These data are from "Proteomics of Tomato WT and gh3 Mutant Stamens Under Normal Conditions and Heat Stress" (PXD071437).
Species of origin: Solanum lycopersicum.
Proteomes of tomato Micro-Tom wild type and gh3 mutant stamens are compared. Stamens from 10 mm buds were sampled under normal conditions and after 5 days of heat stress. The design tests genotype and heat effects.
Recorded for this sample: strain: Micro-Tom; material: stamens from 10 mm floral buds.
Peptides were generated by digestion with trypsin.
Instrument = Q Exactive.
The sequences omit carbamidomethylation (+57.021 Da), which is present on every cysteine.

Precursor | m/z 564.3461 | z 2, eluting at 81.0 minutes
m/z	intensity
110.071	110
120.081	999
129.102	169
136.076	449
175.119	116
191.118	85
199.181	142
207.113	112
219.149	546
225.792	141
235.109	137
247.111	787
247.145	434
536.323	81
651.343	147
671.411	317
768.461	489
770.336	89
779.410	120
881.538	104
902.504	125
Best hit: FVLPPNLSLK
Estimated probability: 0.90
Theoretical neutral mass: 1126.6750 Da
Error: +2.3 ppm
Matched intensity: 58%
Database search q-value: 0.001
Protein's organism: Solanum lycopersicum
Neutral mass: 1126.678 Da
Order taken from the database: F1-V2, P5-K10
Annotation: 671.411 (y6+) | 768.461 (y7+) | 881.538 (y8+) | 247.145 (b2+) | 129.102 (y1-H2O+) | 536.323 (b5-H2O+) | 651.343 (b6-NH3+) | 219.149 (a2+) | 120.081 (immonium F)